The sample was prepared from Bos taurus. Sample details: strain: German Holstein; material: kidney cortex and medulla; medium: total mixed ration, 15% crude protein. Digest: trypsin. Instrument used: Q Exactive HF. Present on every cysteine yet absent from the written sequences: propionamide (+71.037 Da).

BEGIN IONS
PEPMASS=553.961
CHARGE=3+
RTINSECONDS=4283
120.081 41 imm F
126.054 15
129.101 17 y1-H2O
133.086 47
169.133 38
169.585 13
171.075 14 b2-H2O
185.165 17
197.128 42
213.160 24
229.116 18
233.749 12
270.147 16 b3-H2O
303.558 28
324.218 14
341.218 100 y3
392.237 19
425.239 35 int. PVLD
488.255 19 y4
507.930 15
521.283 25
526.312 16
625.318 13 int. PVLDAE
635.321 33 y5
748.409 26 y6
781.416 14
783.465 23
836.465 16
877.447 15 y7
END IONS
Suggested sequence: TSVPVLDAELFM(ox)PPK (0.90)
PTMs: oxidation on M12
Molecular formula: C76H122N16O23S
Calculated mass: 1658.8589 Da
Backbone bonds with an ion: 5 of 14
Measured neutral mass: 1658.861 Da